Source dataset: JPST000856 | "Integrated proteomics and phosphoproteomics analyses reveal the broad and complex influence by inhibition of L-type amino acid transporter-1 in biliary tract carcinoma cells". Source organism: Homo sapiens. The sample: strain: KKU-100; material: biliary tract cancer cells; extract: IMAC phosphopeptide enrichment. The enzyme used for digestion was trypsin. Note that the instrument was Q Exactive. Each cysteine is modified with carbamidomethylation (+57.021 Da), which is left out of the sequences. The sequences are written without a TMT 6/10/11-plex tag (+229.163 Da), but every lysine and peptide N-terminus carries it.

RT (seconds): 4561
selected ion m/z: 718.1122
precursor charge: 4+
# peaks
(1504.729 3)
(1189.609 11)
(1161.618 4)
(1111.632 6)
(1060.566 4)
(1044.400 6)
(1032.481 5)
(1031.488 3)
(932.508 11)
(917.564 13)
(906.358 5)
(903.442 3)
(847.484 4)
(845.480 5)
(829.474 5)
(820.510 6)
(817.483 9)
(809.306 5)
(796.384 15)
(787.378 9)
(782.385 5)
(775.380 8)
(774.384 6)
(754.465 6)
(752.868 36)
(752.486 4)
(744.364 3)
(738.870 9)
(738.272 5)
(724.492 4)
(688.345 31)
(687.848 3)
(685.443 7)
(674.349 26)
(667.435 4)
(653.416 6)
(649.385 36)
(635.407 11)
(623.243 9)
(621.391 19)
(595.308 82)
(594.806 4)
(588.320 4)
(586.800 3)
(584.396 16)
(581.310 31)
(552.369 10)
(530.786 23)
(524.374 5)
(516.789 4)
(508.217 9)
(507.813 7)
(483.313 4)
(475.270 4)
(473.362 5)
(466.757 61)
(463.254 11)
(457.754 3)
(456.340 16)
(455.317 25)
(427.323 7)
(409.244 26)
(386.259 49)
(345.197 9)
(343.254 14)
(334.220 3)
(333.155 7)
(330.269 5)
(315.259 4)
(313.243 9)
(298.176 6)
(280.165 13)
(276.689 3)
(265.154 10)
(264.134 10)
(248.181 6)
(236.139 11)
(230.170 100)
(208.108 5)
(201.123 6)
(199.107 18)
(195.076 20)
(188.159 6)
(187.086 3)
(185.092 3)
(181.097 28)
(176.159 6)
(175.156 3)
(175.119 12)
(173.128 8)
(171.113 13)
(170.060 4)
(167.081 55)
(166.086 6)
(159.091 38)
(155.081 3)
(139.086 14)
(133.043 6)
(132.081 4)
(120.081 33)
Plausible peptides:
1) DKDDQEWESPS[Phospho]PPKPTVF (medium, 70%)
2) DKDDQEWES[Phospho]PSPPKPTVF (very low, 30%)
Identified fragments (best match): imm(F) (120.081), imm(W) (159.091), y1 (166.086), whole tag (230.170), y2 (265.154), int. PTV-H2O (280.165), int. PTV (298.176), b1 (345.197), b3²⁺ (409.244), b4-H2O²⁺ (457.754), y4 (463.254), b4²⁺ (466.757), y7²⁺ (507.813), b5²⁺ (530.786), int. PPK (552.369), b6-NH3²⁺ (586.800), int. KDD (588.320), b6²⁺ (595.308), int. PKPT (653.416), y10-H2O²⁺ (674.349), b7²⁺ (688.345), y11-H2O²⁺ (738.870), int. PKPTV (752.486), b8²⁺ (752.868), b9-H2O²⁺ (787.378), b9²⁺ (796.384), b3 (817.483), y5 (820.510), y6 (917.564), b4 (932.508), b5 (1060.566), a6 (1161.618), b6 (1189.609), b8 (1504.729)